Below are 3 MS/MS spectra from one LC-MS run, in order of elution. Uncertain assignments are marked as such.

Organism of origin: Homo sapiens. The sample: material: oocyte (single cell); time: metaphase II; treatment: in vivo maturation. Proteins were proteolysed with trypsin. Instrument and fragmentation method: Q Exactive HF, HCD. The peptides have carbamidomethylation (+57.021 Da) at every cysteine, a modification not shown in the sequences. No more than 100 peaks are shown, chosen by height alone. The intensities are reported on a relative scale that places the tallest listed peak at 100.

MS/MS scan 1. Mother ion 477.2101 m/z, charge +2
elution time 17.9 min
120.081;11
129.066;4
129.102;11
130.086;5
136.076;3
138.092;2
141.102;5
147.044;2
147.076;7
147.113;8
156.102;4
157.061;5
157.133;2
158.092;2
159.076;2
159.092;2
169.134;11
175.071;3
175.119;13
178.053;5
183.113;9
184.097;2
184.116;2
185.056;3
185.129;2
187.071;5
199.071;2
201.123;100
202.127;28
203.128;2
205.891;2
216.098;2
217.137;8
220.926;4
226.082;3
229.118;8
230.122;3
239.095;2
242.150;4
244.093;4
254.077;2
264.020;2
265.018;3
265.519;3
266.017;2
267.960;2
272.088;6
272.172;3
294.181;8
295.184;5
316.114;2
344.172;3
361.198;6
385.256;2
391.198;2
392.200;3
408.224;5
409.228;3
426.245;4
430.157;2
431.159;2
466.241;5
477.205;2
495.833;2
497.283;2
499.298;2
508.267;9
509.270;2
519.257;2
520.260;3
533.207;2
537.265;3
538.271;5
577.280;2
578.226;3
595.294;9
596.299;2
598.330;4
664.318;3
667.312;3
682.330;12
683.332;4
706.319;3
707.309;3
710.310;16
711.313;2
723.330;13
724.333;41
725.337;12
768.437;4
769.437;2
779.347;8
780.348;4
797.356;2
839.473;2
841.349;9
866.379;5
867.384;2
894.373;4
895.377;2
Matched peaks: 175.119: y1 +R; 361.198: y2 +W; 508.267: y3 +F; 595.294: y4 +S; 682.330: y5 +S; 779.347: y6 +D[-18.0106]; 866.379: y7 +S; 175.071: b2 +SS; 272.088: b3 +D[-18.0106]; 158.092: y1-NH3; 344.172: y2-NH3; 664.318: y5-H2O; 157.061: b2-H2O; 254.077: b3-H2O; 147.076: a2; 244.093: a3; 477.205: precursor++; 120.081: Imm-F; 159.092: Imm-W; 509.270: y3 iso1; 596.299: y4 iso1; 683.332: y5 iso1; 780.348: y6 iso1; 867.384: y7 iso1
Proposed peptide: SSD[-18.0106]SSFWR
Estimated probability: 70%
Lower-ranked matches: SS[-18.0106]DSSFWR (10%); something unlisted (20%)
The peaks do not settle the modification site.
Precursor neutral mass: 952.406 Da

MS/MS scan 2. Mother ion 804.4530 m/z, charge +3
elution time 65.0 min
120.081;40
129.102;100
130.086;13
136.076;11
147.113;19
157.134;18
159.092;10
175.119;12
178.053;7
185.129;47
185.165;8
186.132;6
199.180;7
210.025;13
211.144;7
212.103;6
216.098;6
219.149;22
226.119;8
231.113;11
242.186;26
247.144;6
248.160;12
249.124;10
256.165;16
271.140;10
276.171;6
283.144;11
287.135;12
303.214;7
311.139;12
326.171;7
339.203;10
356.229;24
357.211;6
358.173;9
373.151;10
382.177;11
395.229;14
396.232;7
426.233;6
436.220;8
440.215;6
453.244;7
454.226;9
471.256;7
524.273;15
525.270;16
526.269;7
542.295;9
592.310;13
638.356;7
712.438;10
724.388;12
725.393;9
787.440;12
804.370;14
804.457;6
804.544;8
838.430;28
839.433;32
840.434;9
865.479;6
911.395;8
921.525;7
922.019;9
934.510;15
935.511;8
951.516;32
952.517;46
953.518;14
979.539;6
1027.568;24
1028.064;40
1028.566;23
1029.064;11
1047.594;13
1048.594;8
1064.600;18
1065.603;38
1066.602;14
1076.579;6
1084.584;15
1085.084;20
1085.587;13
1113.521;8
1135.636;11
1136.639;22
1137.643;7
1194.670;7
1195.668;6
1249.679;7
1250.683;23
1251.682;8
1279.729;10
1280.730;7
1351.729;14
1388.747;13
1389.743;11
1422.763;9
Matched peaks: 175.119: y1 +R; 303.214: y2 +K; 787.440: y7; 934.510: y8 +F; 1047.594: y9 +L; 1194.670: y10 +F; 1388.747: y12 +GH; 921.525: y16++; 1027.568: y18++ +PD; 1084.584: y19++ +N; 242.186: b2 +LK; 356.229: b3 +N; 339.203: b3-NH3; 120.081: Imm-F; 922.019: y16++ iso1; 935.511: y8 iso1; 1028.064: y18++ iso1; 1028.566: y18++ iso2; 1029.064: y18++ iso3; 1048.594: y9 iso1; 1085.084: y19++ iso1; 1085.587: y19++ iso2; 1195.668: y10 iso1; 1389.743: y12 iso1
Proposed peptide: LKNPDLIQVGHFLFGLANEKR with an M+2 precursor
Estimated probability: 98%
Mods: none; Formula: C111H177N31O29; Cleavages seen: 10 of 20; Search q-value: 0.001; Protein match: NACHT, LRR and PYD domains-containing protein 7 (NLRP7, Q8WX94); Precursor neutral mass: 2410.337 Da (M+2 peak)

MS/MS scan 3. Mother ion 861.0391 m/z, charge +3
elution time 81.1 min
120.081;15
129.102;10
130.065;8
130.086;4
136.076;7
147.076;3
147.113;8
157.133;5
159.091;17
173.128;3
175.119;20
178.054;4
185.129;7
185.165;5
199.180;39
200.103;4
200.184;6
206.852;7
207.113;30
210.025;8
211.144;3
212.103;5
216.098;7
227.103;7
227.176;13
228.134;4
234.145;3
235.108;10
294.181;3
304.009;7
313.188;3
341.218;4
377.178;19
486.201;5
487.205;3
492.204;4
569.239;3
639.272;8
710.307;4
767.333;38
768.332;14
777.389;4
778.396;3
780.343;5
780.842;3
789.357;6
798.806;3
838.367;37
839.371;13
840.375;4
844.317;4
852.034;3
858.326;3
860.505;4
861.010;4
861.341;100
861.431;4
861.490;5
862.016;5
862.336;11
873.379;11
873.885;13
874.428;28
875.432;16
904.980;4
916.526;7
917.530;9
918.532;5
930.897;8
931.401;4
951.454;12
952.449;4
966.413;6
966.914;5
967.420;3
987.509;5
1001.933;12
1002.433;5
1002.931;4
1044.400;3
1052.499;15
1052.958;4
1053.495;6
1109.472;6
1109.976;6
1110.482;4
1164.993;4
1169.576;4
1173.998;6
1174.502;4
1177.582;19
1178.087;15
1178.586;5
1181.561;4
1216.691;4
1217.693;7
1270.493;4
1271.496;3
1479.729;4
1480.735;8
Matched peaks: 175.119: y1 +R; 377.178: y3 +SD; 492.204: y4 +D; 639.272: y5 +F; 710.307: y6 +A; 767.333: y7 +G; 838.367: y8 +A; 951.454: y9 +L; 1052.499: y10 +T; 780.343: y14++; 873.379: y15++ +W; 930.897: y16++ +D; 966.413: y17++ +A; 1001.933: y18++ +A; 1109.472: y20++ +NT; 1173.998: y21++ +E; 235.108: b2 +SF; 1270.493: b11; 1164.993: y21-H2O++; 207.113: a2; 157.133: internal LA-CO; 185.129: internal LA; 200.103: internal AGA; 216.098: internal NT; 313.188: internal LAGA; 120.081: Imm-F; 159.091: Imm-W; 768.332: y7 iso1; 780.842: y14++ iso1; 839.371: y8 iso1; 840.375: y8 iso2; 873.885: y15++ iso1; 931.401: y16++ iso1; 966.914: y17++ iso1; 967.420: y17++ iso2; 1002.433: y18++ iso1; 1002.931: y18++ iso2; 1053.495: y10 iso1; 1109.976: y20++ iso1; 1110.482: y20++ iso2; 1174.502: y21++ iso1; 1271.496: b11 iso1
Proposed peptide: SFENTAADWPEMQTLAGAFDSDR, carrying a sodium ion in place of a proton (+21.982 Da) at an undetermined site
Estimated probability: 90%
Protein match: NACHT, LRR and PYD domains-containing protein 5 (NLRP5, P59047); Precursor neutral mass: 2580.095 Da